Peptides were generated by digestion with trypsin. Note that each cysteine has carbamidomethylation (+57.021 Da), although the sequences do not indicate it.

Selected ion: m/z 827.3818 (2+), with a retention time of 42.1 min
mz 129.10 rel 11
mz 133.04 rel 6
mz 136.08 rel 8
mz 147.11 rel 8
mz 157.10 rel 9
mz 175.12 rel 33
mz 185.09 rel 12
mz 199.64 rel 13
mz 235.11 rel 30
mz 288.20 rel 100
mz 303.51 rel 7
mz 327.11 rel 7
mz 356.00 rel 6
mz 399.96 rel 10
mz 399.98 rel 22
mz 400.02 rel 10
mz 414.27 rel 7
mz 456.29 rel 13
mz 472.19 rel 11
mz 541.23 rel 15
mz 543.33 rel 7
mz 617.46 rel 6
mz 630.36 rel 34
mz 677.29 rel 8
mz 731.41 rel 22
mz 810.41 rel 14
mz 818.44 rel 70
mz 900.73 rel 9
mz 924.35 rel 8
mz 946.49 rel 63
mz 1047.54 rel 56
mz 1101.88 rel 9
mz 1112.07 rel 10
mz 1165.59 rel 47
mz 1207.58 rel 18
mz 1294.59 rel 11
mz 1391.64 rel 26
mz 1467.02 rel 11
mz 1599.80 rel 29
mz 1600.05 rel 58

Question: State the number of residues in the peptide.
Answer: Residues: 15.

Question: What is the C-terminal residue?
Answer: Arginine (R).

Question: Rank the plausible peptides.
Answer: DFPSCTQSTSSPLAR (0.99)

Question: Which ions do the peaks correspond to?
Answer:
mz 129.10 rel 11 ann unknown
mz 133.04 rel 6 ann immonium C(cam)
mz 136.08 rel 8 ann unknown
mz 147.11 rel 8 ann unknown
mz 157.10 rel 9 ann PS-CO internal
mz 175.12 rel 33 ann y1
mz 185.09 rel 12 ann PS internal
mz 199.64 rel 13 ann unknown
mz 235.11 rel 30 ann a2
mz 288.20 rel 100 ann unknown
mz 303.51 rel 7 ann unknown
mz 327.11 rel 7 ann unknown
mz 356.00 rel 6 ann unknown
mz 399.96 rel 10 ann unknown
mz 399.98 rel 22 ann unknown
mz 400.02 rel 10 ann unknown
mz 414.27 rel 7 ann unknown
mz 456.29 rel 13 ann y4
mz 472.19 rel 11 ann unknown
mz 541.23 rel 15 ann unknown
mz 543.33 rel 7 ann y5
mz 617.46 rel 6 ann unknown
mz 630.36 rel 34 ann y6
mz 677.29 rel 8 ann unknown
mz 731.41 rel 22 ann y7
mz 810.41 rel 14 ann unknown
mz 818.44 rel 70 ann y8
mz 900.73 rel 9 ann unknown
mz 924.35 rel 8 ann unknown
mz 946.49 rel 63 ann y9
mz 1047.54 rel 56 ann y10
mz 1101.88 rel 9 ann unknown
mz 1112.07 rel 10 ann unknown
mz 1165.59 rel 47 ann unknown
mz 1207.58 rel 18 ann y11
mz 1294.59 rel 11 ann y12
mz 1391.64 rel 26 ann y13
mz 1467.02 rel 11 ann unknown
mz 1599.80 rel 29 ann unknown
mz 1600.05 rel 58 ann unknown

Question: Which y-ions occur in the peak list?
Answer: y1, y4, y5, y6, y7, y8, y9, y10, y11, y12 and y13.

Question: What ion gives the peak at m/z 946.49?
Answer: You are looking at y9 at m/z 946.49, which corresponds to the last 9 residues (QSTSSPLAR), charge 1+.

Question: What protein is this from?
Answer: NFU1 iron-sulfur cluster scaffold homolog, mitochondrial (A0A3Q0KTK2), residues 53 to 67; it is shared, with other genes numbering 1.